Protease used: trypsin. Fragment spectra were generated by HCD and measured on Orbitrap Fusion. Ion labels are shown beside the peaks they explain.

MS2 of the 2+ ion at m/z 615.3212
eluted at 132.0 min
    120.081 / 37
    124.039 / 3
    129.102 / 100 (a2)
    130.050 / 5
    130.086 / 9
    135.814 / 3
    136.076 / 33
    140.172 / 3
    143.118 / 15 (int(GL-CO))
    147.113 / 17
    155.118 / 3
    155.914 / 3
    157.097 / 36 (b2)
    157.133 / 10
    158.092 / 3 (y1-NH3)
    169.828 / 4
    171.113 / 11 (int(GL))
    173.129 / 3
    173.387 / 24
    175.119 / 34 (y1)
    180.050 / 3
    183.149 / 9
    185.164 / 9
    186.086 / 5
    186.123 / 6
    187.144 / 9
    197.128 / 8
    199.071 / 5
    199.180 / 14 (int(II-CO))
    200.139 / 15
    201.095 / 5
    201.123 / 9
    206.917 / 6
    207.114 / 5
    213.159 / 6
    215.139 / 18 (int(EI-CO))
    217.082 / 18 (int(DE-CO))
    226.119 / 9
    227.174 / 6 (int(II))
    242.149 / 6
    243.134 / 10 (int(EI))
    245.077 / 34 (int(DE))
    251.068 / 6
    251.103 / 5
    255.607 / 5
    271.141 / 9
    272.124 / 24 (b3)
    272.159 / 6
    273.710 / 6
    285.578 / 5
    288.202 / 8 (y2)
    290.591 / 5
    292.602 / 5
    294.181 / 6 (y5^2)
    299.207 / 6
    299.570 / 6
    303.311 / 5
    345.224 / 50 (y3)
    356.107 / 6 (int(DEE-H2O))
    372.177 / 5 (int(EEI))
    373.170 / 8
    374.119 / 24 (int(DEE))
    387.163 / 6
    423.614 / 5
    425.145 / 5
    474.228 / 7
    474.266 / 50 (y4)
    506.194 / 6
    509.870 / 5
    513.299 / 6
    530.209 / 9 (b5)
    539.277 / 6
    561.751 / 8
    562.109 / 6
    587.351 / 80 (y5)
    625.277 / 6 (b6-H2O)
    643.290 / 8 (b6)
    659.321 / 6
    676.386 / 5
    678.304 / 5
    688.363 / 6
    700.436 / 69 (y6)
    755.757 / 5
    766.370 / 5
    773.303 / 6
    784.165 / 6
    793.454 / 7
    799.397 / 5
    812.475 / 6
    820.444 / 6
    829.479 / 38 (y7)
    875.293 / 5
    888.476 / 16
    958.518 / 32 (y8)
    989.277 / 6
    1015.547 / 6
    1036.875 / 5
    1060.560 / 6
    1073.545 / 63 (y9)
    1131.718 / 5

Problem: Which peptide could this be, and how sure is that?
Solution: GVDEEIIEGLR (confident)

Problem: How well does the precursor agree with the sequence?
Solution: Calc. m/z 615.3222, error -1.7 ppm.

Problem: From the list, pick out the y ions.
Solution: y1, y2, y3, y4, y5, y6, y7, y8 and y9.

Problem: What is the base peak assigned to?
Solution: m/z 129.102 is assigned as a2, that is, the first 2 residues (GV), charge 1+, minus CO.